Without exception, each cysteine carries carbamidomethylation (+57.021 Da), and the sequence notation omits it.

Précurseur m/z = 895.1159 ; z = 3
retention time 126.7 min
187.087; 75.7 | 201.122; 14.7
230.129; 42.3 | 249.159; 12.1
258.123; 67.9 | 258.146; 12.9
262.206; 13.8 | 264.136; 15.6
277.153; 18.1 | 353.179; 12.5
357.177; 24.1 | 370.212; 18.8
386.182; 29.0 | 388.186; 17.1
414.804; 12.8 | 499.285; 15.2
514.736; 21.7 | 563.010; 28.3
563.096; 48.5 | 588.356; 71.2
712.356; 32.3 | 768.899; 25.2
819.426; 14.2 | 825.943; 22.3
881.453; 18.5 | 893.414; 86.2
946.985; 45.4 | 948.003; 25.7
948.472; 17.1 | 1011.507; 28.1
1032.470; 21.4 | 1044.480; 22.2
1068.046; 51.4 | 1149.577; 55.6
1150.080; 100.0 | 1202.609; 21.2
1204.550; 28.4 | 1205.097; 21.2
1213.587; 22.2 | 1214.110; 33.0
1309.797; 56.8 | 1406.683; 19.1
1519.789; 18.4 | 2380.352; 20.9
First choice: AWQYLENEILGFGISVCDSLGRR (0.90)
Modified residues: only the fixed ones
Molecular formula: C119H183N33O36S
Monoisotopic mass: 2682.3224 Da
Mass error: +1.3 ppm
Backbone bonds with an ion: 8 of 22
Fragment annotation:
187.087; 75.7 = none | 201.122; 14.7 = int(IS)
230.129; 42.3 = a2 | 249.159; 12.1 = int(YL-CO)
258.123; 67.9 = b2 | 258.146; 12.9 = int(GIS)
262.206; 13.8 = none | 264.136; 15.6 = none
277.153; 18.1 = int(YL) | 353.179; 12.5 = none
357.177; 24.1 = int(LEN) | 370.212; 18.8 = none
386.182; 29.0 = b3 | 388.186; 17.1 = none
414.804; 12.8 = none | 499.285; 15.2 = none
514.736; 21.7 = none | 563.010; 28.3 = none
563.096; 48.5 = none | 588.356; 71.2 = y5
712.356; 32.3 = y13(2+) | 768.899; 25.2 = y14(2+)
819.426; 14.2 = none | 825.943; 22.3 = none
881.453; 18.5 = y16-NH3(2+) | 893.414; 86.2 = none
946.985; 45.4 = y17(2+) | 948.003; 25.7 = none
948.472; 17.1 = none | 1011.507; 28.1 = y18(2+)
1032.470; 21.4 = none | 1044.480; 22.2 = none
1068.046; 51.4 = y19(2+) | 1149.577; 55.6 = y20(2+)
1150.080; 100.0 = y20(2+) M+1 | 1202.609; 21.2 = none
1204.550; 28.4 = none | 1205.097; 21.2 = y21-NH3(2+)
1213.587; 22.2 = none | 1214.110; 33.0 = none
1309.797; 56.8 = none | 1406.683; 19.1 = y13-NH3
1519.789; 18.4 = none | 2380.352; 20.9 = none

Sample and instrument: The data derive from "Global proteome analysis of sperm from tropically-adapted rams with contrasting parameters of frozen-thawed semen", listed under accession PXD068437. Source species: Ovis aries. The sample: strain: hair sheep. The protease here was trypsin. Instrument: Q Exactive Plus.